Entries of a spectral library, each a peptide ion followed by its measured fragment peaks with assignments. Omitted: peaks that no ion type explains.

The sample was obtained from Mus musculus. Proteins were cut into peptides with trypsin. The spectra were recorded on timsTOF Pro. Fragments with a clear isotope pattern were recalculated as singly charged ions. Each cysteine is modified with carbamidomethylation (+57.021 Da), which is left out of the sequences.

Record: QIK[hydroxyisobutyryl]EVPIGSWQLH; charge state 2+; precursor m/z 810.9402
269.160 3 y2
344.181 2 internal K[hydroxyisobutyryl]E
439.253 11 b3-NH3
443.249 5 internal K[hydroxyisobutyryl]EV
456.286 5 b3
567.313 2 b4-H2O
568.297 21 b4-NH3
585.325 10 b4
656.398 3 a5
666.381 5 b5-H2O
667.369 9 b5-NH3
684.391 22 b5
727.349 11 y6
840.438 2 y7
894.530 4 b7
937.487 67 y8
1036.549 6 y9
1165.603 12 y10
1379.728 9 y11
1620.877 100 precursor
Assignment confidence: 90%

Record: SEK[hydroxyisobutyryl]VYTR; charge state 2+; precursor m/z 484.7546
344.179 1 internal EK[hydroxyisobutyryl]
376.718 3 y5^2
431.211 12 b3
439.229 15 y3
502.286 2 a4
530.281 10 b4
538.297 30 y4
734.421 3 y5-H2O
752.429 38 y5
881.470 4 y6
968.501 100 precursor
Assignment confidence: 90%